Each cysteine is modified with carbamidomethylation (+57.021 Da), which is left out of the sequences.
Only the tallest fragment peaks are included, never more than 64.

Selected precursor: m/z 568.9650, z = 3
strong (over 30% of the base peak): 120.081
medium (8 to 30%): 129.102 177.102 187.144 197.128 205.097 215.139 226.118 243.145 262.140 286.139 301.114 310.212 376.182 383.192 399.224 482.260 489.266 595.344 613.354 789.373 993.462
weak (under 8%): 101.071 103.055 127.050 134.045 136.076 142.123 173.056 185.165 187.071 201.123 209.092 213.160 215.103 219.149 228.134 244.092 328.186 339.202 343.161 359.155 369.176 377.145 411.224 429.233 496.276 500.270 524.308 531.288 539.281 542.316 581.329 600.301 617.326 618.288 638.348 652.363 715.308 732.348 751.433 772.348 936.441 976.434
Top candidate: LTIVDAVGFGDQINKD
Estimated confidence: very high, 99%
Could also be: -
Modified residues: none | Formula: C75H121N19O26 | Calculated monoisotopic mass: 1703.8730 Da | Mass error: +0.1 ppm | Cleavages seen: 12 of 15 | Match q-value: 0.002
Peak annotations: {"101.071": "imm. Q", "120.081": "imm. F", "134.045": "y(1)", "173.056": "int(GD)", "177.102": "int(GF-CO)", "185.165": "int(IV-CO)", "187.071": "int(DA)", "187.144": "a(2)", "197.128": "b(2)-H2O", "205.097": "int(GF)", "213.160": "int(IV)", "215.103": "int(VD)", "215.139": "b(2)", "228.134": "int(IN)", "243.145": "int(NK)", "244.092": "int(DQ)", "262.140": "y(2)", "286.139": "int(VDA)", "301.114": "int(GDQ)", "310.212": "b(3)-H2O", "328.186": "int(IVD)", "343.161": "int(DAVG)", "359.155": "y(3)-NH3", "376.182": "y(3)", "377.145": "int(GFGD)", "399.224": "int(IVDA)", "429.233": "int(TIVD)", "489.266": "y(4)", "524.308": "b(5)-H2O", "542.316": "b(5)", "595.344": "b(6)-H2O", "600.301": "y(5)-NH3", "613.354": "b(6)", "617.326": "y(5)", "732.348": "y(6)", "751.433": "b(8)-H2O", "772.348": "y(7)-NH3", "789.373": "y(7)", "936.441": "y(8)", "976.434": "y(9)-NH3", "993.462": "y(9)"}

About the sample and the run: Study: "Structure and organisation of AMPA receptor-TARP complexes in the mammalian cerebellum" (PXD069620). Organism: Sus scrofa domesticus. Synaptosomes were solubilised in digitonin or LMNG, with optional anti-GluA2 pre-depletion, then GluA4 complexes were purified by nanobody. Eluates were reduced, alkylated and trypsin-digested, then desalted on stage tips. Nano-LC C18 Q Exactive Plus DDA top15; MaxQuant LFQ/iBAQ. Sample conditions: material: cerebellar synaptosome AMPA receptor complexes; treatment: GluA4 nanobody (Nb74) pull-down. The digest was prepared with trypsin. The fragmentation method was HCD, and the measurements were made on Q Exactive Plus.